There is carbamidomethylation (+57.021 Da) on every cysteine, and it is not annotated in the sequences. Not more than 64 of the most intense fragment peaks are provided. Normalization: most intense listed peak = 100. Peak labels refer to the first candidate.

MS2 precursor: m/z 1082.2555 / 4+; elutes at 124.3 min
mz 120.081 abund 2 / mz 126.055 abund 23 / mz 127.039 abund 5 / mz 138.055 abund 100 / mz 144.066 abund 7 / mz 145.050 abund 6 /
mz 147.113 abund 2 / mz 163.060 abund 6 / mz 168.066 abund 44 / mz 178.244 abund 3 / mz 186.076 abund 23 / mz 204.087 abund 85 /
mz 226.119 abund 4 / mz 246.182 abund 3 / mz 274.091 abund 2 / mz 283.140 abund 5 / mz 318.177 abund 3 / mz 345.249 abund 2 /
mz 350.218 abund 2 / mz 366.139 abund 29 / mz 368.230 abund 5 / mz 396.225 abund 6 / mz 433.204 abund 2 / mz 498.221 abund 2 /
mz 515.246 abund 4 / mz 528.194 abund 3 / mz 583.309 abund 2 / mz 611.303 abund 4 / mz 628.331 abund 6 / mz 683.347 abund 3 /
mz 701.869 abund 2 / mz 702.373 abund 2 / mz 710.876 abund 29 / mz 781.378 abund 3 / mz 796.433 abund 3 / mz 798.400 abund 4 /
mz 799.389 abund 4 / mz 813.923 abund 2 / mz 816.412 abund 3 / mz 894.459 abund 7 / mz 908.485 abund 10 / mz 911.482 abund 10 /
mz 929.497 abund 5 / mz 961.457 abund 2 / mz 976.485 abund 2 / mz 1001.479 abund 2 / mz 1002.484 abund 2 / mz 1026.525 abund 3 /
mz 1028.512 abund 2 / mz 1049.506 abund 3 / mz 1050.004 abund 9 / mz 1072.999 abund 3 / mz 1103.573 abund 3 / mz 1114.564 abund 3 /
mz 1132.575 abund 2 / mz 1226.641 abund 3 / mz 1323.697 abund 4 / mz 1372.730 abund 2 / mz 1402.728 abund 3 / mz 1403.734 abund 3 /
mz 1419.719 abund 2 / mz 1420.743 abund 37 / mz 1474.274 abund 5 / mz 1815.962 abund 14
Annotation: y(1)+ (147.113) | y(3)+ (318.177) | y(4)+ (433.204) | y(6)+ (683.347) | y(7)+ (796.433) | y(9)+ (1026.525) | y(11)+ (1226.641) | y(12)+ (1323.697) | y(13)+ (1420.743) | y(13)++ (710.876) | y(17)+ (1815.962) | y(17)++ (908.485) | b(5)+ (515.246) | b(6)+ (628.331) | b(8)+ (816.412) | b(9)+ (929.497) | y(13)-H2O+ (1402.728) | y(13)-H2O++ (701.869) | b(5)-NH3+ (498.221) | b(6)-NH3+ (611.303) | b(8)-H2O+ (798.400) | b(8)-NH3+ (799.389) | b(9)-H2O+ (911.482) | ox HexNAc fragment (138.055) | ox HexNAc fragment (144.066) | ox HexNAc-2H2O (168.066) | ox HexNAc-H2O (186.076) | ox HexNAc (204.087) | ox HexHexNAc (366.139) | ox Hex2HexNAc (528.194) | Y0++ (1372.730) | Y1++ (1474.274) | internal PQ (226.119) | internal PQG (283.140) | internal IPQG (396.225) | y(13)-H2O++ M+1 (702.373) | y(13)-H2O+ M+1 (1403.734)
Peptide: IADTNITSIPQGLPPSLTELHLDGNK with an N-glycan of about 1582 Da, composition not settled
Chance of being right: 90%

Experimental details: The sample was prepared from Homo sapiens. Conditions of this sample: material: intervertebral disc; extract: 4M guanidine hydrochloride extract, tryptic peptides; fraction: high pH reversed-phase fraction 2. Digestion: trypsin. MS/MS on Orbitrap Fusion Lumos, fragmentation by HCD.